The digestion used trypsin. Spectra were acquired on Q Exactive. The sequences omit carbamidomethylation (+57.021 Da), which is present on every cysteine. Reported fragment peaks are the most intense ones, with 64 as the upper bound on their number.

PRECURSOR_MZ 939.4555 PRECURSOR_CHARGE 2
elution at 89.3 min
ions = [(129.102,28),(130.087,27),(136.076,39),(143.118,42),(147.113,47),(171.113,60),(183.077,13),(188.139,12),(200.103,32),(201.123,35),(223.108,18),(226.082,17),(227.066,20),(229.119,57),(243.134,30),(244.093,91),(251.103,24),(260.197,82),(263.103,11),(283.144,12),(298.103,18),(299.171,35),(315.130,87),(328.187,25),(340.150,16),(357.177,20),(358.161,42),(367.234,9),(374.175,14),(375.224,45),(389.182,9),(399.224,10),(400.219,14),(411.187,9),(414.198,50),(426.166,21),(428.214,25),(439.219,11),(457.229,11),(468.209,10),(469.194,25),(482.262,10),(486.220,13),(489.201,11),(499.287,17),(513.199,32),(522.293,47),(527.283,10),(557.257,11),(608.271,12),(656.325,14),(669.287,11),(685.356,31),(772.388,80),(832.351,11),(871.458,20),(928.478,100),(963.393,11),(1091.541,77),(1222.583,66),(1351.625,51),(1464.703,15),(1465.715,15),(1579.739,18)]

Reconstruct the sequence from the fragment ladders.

The precursor m/z of 939.4555 at charge 2+ translates to a neutral mass of 1876.896 Da.

The y series goes from the C-terminus, and its starting value is water plus a proton (19.018):
y1 147.113: +128.095 = K
y2 260.197: +113.084 = L/I
y3 375.224: +115.027 = D
y4 522.293: +147.069 = F
y5 685.356: +163.063 = Y
y6 772.388: +87.032 = S
y7 871.458: +99.070 = V
y8 928.478: +57.020 = G
y9 1091.541: +163.063 = Y
y10 1222.583: +131.042 = M
y11 1351.625: +129.042 = E
y12 1464.703: +113.078 = L/I
y13 1579.739: +115.036 = D
Difference between MH+ and the last y ion: 298.16 = a gap of unknown composition

b ladder (N-terminus first), start = proton (1.007):
b2 171.113: +170.106 = possibly A + V, or G + L/I
b3 299.171: +128.058 = Q
b4 414.198: +115.027 = D
b5 527.283: +113.085 = L/I
b6 656.325: +129.042 = E

These singly charged ions give only part of the sequence: <170.106>QDLEMYGVSYFDLK. Each L may be isoleucine.

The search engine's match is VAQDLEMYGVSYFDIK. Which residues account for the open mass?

170.106 = VA (calculated 170.106)
The whole peptide comes to 1876.892 Da, against 1876.896 measured.

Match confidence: very strong
Interpreted peaks: [(928.478, "y8"), (244.093, "internal QD"), (315.130, "internal AQD"), (260.197, "y2"), (772.388, "y6"), (1091.541, "y9"), (1222.583, "y10"), (171.113, "b2"), (229.119, "internal DL"), (1351.625, "y11"), (414.198, "b4"), (147.113, "y1"), (522.293, "y4"), (375.224, "y3"), (358.161, "internal DLE"), (143.118, "a2"), (136.076, "Imm-Y"), (201.123, "internal DL-28"), (299.171, "b3"), (513.199, "internal SYFD"), (200.103, "internal AQ"), (685.356, "y5"), (243.134, "internal LE"), (129.102, "y1-18"), (130.087, "y1-17"), (428.214, "internal AQDL"), (251.103, "internal SY"), (426.166, "internal YFD"), (871.458, "y7"), (357.177, "internal QDL"), (1579.739, "y13"), (223.108, "internal SY-28"), (499.287, "a5"), (340.150, "internal DLE-18"), (1465.715, "y12 isotope"), (1464.703, "y12"), (374.175, "internal LEM"), (656.325, "b6"), (486.220, "internal QDLE"), (263.103, "internal FD"), (489.201, "internal DLEM"), (527.283, "b5")]